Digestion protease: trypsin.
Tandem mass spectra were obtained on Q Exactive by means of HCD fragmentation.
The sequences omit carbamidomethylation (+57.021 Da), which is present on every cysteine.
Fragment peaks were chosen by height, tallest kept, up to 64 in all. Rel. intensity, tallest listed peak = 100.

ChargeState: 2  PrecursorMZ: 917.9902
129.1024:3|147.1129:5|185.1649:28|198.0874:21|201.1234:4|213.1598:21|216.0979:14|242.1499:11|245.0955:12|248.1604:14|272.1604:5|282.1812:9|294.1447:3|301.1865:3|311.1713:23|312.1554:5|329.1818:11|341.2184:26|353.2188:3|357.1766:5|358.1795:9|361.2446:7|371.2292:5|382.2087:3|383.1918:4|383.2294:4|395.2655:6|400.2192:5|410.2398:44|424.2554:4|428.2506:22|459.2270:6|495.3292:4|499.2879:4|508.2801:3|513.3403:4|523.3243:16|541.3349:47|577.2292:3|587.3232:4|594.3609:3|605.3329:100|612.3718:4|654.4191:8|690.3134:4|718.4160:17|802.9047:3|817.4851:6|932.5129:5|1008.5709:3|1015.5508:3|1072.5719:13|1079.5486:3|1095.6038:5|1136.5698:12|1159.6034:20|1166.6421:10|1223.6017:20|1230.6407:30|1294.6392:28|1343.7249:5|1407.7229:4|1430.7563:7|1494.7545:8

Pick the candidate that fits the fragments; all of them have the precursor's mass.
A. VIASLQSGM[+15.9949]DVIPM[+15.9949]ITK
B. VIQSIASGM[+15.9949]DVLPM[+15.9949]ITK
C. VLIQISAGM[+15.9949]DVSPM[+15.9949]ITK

Option B: VIQSIASGM[+15.9949]DVLPM[+15.9949]ITK. A count of matched b and y ions gives 15 for A, 20 for B and 8 for C.

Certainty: 0.99
Peaks accounted for: {"y5": 605.3329, "b5": 541.3349, "b4-18": 410.2398, "b12": 1230.6407, "a2": 185.1649, "y12": 1294.6392, "b3": 341.2184, "IQS-18 internal": 311.1713, "b4": 428.2506, "b2": 213.1598, "QS-18 internal": 198.0874, "y11": 1223.6017, "y11-64": 1159.6034, "y6": 718.4160, "b5-18": 523.3243, "QS internal": 216.0979, "y2": 248.1604, "y10-64": 1072.5719, "y10": 1136.5698, "PM[+15.9949] internal": 245.0955, "IQS internal": 329.1818, "IQ internal": 242.1499, "b12-64": 1166.6421, "LPM[+15.9949] internal": 358.1795, "y14": 1494.7545, "y6-64": 654.4191, "y3": 361.2446, "y14-64": 1430.7563, "y7": 817.4851, "PM[+15.9949]IT internal": 459.2270, "QSIA internal": 400.2192, "y8": 932.5129, "y13-64": 1343.7249, "SIA internal": 272.1604, "y1": 147.1129, "b6": 612.3718, "a5": 513.3403, "SI internal": 201.1234, "y13": 1407.7229, "y5-18": 587.3232, "y4": 508.2801, "y1-18": 129.1024, "y9": 1079.5486, "y9-64": 1015.5508, "b6-18": 594.3609, "y15-18^2": 802.9047}